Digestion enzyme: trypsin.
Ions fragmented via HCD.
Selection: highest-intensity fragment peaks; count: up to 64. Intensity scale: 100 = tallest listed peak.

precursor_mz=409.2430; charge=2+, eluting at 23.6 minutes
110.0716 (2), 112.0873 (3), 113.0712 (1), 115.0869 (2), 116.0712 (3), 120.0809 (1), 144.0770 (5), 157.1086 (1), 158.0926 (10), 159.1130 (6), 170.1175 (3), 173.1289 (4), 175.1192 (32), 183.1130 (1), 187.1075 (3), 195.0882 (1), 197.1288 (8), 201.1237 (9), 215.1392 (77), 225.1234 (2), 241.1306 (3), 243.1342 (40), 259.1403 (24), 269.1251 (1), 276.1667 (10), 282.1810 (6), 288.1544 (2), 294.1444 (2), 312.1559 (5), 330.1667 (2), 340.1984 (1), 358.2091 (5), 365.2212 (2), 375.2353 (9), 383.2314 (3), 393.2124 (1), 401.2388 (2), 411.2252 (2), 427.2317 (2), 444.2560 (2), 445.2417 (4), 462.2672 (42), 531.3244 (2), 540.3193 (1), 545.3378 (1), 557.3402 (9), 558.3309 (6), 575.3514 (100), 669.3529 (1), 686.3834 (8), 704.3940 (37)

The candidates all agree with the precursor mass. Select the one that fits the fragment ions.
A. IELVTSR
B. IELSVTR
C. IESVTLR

B = IELSVTR.

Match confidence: high
Assignments:
* 112.0873 = Imm-R-NH3
* 157.1086 = y1-H2O
* 158.0926 = y1-NH3
* 159.1130 = int. SV-CO
* 173.1289 = int. LS-CO
* 175.1192 = y1
* 183.1130 = int. LS-H2O
* 187.1075 = int. SV
* 201.1237 = int. LS
* 215.1392 = a2
* 225.1234 = b2-H2O
* 243.1342 = b2
* 259.1403 = y2-NH3
* 276.1667 = y2
* 288.1544 = int. SVT
* 312.1559 = int. ELS-H2O
* 330.1667 = int. ELS
* 358.2091 = y3-NH3
* 375.2353 = y3
* 401.2388 = int. LSVT
* 444.2560 = y4-H2O
* 445.2417 = y4-NH3
* 462.2672 = y4
* 557.3402 = y5-H2O
* 575.3514 = y5
* 686.3834 = y6-H2O
* 704.3940 = y6